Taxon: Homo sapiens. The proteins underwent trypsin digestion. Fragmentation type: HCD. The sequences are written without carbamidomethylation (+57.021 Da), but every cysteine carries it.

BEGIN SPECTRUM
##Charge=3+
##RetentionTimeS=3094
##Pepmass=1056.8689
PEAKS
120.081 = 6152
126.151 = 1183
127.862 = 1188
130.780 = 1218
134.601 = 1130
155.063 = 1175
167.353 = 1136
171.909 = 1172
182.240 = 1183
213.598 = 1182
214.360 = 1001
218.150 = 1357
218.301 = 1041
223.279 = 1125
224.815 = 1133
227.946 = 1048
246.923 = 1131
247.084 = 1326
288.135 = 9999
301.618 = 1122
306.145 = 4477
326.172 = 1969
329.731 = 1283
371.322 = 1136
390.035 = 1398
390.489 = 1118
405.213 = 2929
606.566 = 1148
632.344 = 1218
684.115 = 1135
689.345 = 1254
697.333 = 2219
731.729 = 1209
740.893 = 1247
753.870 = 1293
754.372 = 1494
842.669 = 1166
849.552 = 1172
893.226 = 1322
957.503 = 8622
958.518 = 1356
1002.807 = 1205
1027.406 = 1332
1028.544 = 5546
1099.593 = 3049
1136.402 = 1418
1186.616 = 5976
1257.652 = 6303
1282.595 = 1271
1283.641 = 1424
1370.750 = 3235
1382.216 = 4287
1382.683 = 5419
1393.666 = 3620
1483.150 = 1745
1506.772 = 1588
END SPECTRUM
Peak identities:
y2 218.150
y5 632.344
y8 957.503
y9 1028.544
y10 1099.593
y11 1186.616
y12 1257.652
y13 1370.750
y26^2 1382.216
b3 306.145
b4 405.213
y14-18^2 740.893
b3-18 288.135
int. PDI 326.172
F immonium 120.081
Top hit: GTFVPDILHGNFQEGGQLASAAPDLWIDAK via the M+1 peak, probability 85%
Formula: C144H215N37O44; Calculated mass: 3166.5724 Da; Matched intensity: 53%; Bonds covered: 10 of 29; Protein's organism: Homo sapiens; Neutral mass: 3167.585 Da (M+1 peak)